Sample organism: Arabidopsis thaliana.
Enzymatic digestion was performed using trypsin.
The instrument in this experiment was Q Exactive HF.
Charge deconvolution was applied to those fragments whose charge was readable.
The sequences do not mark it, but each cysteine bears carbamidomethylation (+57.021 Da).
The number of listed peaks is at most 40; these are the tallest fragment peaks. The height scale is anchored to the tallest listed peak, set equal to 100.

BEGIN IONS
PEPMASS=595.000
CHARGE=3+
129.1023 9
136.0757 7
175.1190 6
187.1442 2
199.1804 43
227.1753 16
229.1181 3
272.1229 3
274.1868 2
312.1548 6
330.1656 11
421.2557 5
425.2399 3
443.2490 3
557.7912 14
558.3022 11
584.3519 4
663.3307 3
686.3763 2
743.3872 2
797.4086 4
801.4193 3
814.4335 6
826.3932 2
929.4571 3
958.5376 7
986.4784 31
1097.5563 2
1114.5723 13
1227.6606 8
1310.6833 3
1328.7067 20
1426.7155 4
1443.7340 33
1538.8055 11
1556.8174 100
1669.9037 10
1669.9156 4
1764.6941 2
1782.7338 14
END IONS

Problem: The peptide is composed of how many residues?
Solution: Number of residues: 15.

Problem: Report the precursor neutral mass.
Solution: A neutral mass of 1781.978 Da follows from (m/z − 1.00728) × 3.

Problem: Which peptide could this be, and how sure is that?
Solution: LILDTIKGDQQHFVR
Assignment confidence: 99%

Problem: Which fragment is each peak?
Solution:
175.1190	y1+
199.1804	a2+
227.1753	b2+
229.1181	int. LD
274.1868	y2+
312.1548	int. LDT-H2O
330.1656	int. LDT
421.2557	y3+
443.2490	int. ILDT
557.7912	y9++
686.3763	y5+
797.4086	y6-NH3+
814.4335	y6+
929.4571	y7+
986.4784	y8+
1097.5563	y9-NH3+
1114.5723	y9+
1227.6606	y10+
1328.7067	y11+
1426.7155	y12-NH3+
1443.7340	y12+
1538.8055	y13-H2O+
1556.8174	y13+
1669.9037	y14+